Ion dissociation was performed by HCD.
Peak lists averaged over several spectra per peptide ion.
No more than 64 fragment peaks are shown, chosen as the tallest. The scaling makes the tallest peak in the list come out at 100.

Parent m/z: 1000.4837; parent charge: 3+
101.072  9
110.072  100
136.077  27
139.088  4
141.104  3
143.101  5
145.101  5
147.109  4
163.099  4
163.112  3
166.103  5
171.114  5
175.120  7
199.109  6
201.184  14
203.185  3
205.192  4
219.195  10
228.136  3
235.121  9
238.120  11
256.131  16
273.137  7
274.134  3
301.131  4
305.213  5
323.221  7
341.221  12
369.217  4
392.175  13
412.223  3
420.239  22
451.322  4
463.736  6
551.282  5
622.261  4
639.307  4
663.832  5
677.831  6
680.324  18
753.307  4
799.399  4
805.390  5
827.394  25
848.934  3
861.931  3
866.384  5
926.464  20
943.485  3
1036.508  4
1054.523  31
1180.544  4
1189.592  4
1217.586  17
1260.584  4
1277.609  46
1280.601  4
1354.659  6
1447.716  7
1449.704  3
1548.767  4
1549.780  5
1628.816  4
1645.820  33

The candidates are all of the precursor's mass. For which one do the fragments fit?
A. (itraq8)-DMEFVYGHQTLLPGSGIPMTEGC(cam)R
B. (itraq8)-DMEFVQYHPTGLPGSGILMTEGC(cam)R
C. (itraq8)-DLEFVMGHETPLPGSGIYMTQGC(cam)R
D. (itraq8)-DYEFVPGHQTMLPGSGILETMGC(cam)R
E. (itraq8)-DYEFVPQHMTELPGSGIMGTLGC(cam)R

Result: B, (itraq8)-DMEFVQYHPTGLPGSGILMTEGC(cam)R. Matched b and y ions: 10 for A, 24 for B, 3 for C, 11 for D and 5 for E.

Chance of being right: 99%
Peak assignments:
101.072 → immonium Q
110.072 → immonium H
136.077 → immonium Y
171.114 → int GL
175.120 → y1
199.109 → int PT
228.136 → int VQ
235.121 → int HP
238.120 → int PTG-H2O
256.131 → int PTG
273.137 → int YH-CO
301.131 → int YH
305.213 → whole tag
369.217 → int PTGL
392.175 → y3
412.223 → int PGSGI
420.239 → b1
551.282 → b2
622.261 → y5
639.307 → y12^2
677.831 → b8^2
680.324 → b3
753.307 → y6
799.399 → a4
805.390 → b11^2
827.394 → b4
861.931 → b12^2
866.384 → y7
926.464 → b5
1036.508 → y9
1054.523 → b6
1180.544 → y11
1189.592 → b19^2
1217.586 → b7
1260.584 → y12-NH3
1277.609 → y12
1354.659 → b8
1447.716 → y14
1548.767 → y15
1549.780 → y15 isotope
1628.816 → y16-NH3
1645.820 → y16